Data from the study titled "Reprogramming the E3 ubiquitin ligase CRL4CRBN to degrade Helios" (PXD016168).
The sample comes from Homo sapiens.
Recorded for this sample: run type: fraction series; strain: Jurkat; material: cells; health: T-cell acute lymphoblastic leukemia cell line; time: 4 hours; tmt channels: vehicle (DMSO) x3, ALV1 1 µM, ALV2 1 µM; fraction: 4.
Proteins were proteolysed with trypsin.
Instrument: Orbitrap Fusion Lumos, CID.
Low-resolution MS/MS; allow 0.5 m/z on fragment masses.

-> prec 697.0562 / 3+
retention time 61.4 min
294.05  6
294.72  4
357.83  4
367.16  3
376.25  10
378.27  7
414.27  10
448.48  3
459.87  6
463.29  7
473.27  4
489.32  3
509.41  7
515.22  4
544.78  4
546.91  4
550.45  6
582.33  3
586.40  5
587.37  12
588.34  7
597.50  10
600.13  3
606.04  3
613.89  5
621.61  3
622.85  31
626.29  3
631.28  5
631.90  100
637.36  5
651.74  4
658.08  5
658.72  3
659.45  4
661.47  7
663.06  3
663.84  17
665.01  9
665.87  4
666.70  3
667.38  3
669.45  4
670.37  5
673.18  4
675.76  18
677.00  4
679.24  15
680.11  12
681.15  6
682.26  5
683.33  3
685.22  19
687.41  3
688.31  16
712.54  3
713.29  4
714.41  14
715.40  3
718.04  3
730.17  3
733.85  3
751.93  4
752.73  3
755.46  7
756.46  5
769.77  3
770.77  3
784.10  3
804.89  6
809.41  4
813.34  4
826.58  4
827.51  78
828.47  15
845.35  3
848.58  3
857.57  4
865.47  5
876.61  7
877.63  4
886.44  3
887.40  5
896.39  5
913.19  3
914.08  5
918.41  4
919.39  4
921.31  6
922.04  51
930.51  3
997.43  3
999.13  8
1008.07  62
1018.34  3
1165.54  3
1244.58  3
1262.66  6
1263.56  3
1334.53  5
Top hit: (tmt)-SVVAQIPPATSN(deam)GSSSK(tmt)
Confidence: high
Other contenders: none close
Modifications: a TMT 6/10/11-plex tag on the N-terminus, deamidation on N12 and a TMT 6/10/11-plex tag on K17
Theoretical neutral mass: 2088.1468 Da
Precursor mass error: -0.0 ppm
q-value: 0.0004
Neutral mass: 2088.147 Da
Ion assignments: y11^2+ = 631.90; b6 = 827.51; y11-H2O^2+ = 622.85; y12^2+ = 688.31; y12-H2O^2+ = 679.24; b6 M+1 = 828.47; b5 = 714.41; b6^2+ = 414.27; y1 = 376.25; b10^2+ = 597.50; y2 = 463.29; y3 = 550.45; y11 = 1262.66; y4 = 637.36; y7 = 896.39; b4 = 586.40; b3 = 515.22; y11 M+1 = 1263.56; y8 = 997.43; y10 = 1165.54; b5 M+1 = 715.40